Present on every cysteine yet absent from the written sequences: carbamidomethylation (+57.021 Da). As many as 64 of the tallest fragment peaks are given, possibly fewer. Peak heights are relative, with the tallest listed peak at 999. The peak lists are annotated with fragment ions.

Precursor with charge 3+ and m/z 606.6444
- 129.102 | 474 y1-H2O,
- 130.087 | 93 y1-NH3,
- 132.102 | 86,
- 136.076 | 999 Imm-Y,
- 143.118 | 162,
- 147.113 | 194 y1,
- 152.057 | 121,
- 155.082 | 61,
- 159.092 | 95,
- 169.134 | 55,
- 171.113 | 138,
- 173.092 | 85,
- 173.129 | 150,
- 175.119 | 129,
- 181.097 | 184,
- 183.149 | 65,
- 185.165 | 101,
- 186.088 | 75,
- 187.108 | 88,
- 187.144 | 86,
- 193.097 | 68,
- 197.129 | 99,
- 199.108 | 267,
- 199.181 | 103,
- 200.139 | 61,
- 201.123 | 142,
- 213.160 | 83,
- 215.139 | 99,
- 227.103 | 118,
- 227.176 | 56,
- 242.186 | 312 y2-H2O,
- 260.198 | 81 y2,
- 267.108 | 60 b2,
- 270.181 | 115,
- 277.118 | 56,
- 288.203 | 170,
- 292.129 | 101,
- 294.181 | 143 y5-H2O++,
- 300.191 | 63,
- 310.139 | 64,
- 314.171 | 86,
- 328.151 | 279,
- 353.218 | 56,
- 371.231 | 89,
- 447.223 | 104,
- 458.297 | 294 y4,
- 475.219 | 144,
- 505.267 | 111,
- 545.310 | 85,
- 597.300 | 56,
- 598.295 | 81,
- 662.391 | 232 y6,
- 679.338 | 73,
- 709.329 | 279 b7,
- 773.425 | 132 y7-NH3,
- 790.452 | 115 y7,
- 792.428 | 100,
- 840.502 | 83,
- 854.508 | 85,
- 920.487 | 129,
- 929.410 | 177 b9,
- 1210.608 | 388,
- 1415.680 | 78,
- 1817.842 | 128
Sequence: HQ[Deamidated]SLGGQYGVQGFPTIK (high)
Mods: deamidation on Q2
Chemical formula: C82H124N22O25
Calculated monoisotopic mass: 1816.9108 Da
Precursor error: +0.3 ppm
Explained intensity: 39%
Bond coverage: 8 of 16
Source protein: Protein disulfide-isomerase A6 (Pdia6, Q922R8)
Residues: 86-102
Species: Mus musculus
Residues the ladder does not order: H1-Q2, S3-Q7, Y8-G9, G12-F13, P14-T15

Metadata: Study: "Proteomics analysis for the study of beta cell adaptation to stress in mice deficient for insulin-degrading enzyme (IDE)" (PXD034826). Organism: Mus musculus. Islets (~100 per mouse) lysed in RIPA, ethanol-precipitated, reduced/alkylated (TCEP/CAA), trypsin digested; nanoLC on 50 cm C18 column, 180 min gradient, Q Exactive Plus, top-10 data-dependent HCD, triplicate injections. Sample details: strain: NOD; material: pancreatic islets. Protein digestion was performed with trypsin. These are deconvoluted peaks, so an ion of higher charge, the precursor included, can appear at its 1+ m/z.